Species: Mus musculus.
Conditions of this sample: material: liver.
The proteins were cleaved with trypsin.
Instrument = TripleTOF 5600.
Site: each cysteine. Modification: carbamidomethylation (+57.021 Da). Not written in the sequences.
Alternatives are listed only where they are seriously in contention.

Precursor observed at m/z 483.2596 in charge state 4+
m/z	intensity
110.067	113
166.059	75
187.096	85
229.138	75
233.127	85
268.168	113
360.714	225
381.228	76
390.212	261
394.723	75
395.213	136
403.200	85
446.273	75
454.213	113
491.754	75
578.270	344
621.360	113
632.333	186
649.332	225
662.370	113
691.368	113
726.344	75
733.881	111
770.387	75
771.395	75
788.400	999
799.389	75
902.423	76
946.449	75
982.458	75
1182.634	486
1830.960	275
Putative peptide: VNIHGGAVSLGHPIGMSGAR
Confidence: high, 90%
Modified residues: none | Mass error: +4.7 ppm | Share of listed intensity explained: 57% | Bond coverage: 8 of 19 | Protein match: Acetyl-CoA acetyltransferase, mitochondrial (Acat1, Q8QZT1) | Residues: 371-390
Ions assigned:
y4: 390.212
y6: 578.270
y7: 691.368
y8: 788.400
y10++: 491.754
y16++: 733.881
y19: 1830.960
b7: 649.332
y4-NH3++: 187.096
y8-H2O: 770.387
y8-NH3: 771.395
y13-H2O++: 632.333
internal PIG: 268.168